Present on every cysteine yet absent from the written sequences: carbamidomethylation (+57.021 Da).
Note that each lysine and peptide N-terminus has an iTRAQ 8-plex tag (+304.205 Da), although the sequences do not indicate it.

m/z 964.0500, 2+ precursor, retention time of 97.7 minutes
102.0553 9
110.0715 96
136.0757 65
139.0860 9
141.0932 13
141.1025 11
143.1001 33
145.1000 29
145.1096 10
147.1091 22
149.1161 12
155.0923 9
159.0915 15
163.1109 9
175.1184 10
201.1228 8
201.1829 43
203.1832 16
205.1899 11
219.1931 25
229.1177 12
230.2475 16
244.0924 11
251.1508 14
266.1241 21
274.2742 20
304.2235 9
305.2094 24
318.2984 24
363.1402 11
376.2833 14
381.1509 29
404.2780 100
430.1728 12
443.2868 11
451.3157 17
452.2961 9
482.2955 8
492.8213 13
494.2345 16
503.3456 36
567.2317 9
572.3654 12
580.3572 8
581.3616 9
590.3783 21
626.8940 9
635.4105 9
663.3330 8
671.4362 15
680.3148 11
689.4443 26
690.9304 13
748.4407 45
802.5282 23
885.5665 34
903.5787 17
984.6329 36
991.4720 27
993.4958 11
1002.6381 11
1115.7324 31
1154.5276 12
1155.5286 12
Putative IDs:
* VVSVLTVLHQDWLN - 99%
Chemical formula: C82[13C]7H143N22[15N]O24
Error: -1.4 ppm
Matched intensity: 53%
Bond coverage: 11 of 13
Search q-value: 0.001
Precursor neutral mass: 1926.085 Da
Peptide ends: one end was not made by the enzyme
Order not shown by the fragments: W12-N14
Explained peaks: b1 +V 404.2780; b2 +V 503.3456; b3 +S 590.3783; b4 +V 689.4443; b5 +L 802.5282; b6 +T 903.5787; b7 +V 1002.6381; b8 +L 1115.7324; b9(2+) +H 626.8940; b10(2+) +Q 690.9304; b11(2+) +D 748.4407; y2-17 229.1177; b3-18 572.3654; b4-18 671.4362; b6-18 885.5665; b7-18 984.6329; a1 376.2833; int(TV) 201.1228; int(QD) 244.0924; int(LH) 251.1508; int(HQ) 266.1241; int(HQD) 381.1509; int(LHQD) 494.2345; Imm-H 110.0715; Imm-W 159.0915; cleaved tag 305.2094

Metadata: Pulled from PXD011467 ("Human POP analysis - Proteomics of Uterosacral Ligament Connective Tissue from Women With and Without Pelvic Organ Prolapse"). Organism(s): Homo sapiens. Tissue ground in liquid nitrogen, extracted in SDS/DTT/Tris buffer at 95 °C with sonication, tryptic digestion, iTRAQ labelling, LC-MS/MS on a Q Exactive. The sample was digested using trypsin. The experiment used Q Exactive as its mass spectrometer.